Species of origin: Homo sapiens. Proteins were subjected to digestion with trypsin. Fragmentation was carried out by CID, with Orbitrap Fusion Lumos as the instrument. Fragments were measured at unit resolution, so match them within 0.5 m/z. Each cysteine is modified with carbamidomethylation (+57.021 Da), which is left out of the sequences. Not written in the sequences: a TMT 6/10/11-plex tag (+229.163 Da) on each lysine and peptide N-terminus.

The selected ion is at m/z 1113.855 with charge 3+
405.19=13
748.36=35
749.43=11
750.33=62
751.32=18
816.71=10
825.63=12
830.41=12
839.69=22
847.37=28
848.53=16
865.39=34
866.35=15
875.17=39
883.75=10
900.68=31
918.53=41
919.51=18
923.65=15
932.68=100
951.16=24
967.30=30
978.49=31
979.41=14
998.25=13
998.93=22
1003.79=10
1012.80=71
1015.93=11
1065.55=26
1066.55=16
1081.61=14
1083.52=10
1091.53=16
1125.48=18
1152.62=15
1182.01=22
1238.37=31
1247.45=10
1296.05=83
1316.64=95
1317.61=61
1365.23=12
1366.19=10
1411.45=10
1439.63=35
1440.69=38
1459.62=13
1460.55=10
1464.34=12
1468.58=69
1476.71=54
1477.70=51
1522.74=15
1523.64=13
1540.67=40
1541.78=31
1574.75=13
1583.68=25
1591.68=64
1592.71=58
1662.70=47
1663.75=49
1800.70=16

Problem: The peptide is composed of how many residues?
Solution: A total of 27 residues.

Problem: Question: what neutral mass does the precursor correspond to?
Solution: 3338.543 Da = 3 × (m/z − 1.00728).

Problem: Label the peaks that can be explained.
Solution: y3 405.19 | b4 748.36 | b4 13C 749.43 | y6 750.33 | y6 13C 751.32 | b5-NH3 or b13-H2O++ 830.41 | b13++ 839.69 | b5 or y7-H2O 847.37 | y7 865.39 | y7 13C 866.35 | b14++ 875.17 | y15++ 900.68 | b6 918.53 | b6 13C 919.51 | b15-H2O++ 923.65 | b15++ 932.68 | y16++ 951.16 | y8 978.49 | y8 13C 979.41 | b16++ 1012.80 | y17++ 1015.93 | b7 1065.55 | b7 13C 1066.55 | y9 1091.53 | b18++ 1125.48 | b8 1152.62 | b19++ 1182.01 | b20++ 1238.37 | y22++ 1247.45 | b21++ 1296.05 | y11 1316.64 | y11 13C 1317.61 | b11 1439.63 | b11 13C 1440.69 | b24++ 1468.58 | y12 1476.71 | y12 13C 1477.70 | b12-H2O 1522.74 | b12-H2O 13C 1523.64 | b12 1540.67 | b12 13C 1541.78 | b26++ 1583.68 | y13 1591.68 | y13 13C 1592.71 | y14 1662.70 | y14 13C 1663.75

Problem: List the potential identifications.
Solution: QNFEVAFSSAETHADCPQLLDTEDMVR (very strong, 99%)

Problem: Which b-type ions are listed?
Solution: b4, b6, b7, b8, b11, b12, b13, b14, b15, b16, b18, b19, b20, b21, b24 and b26.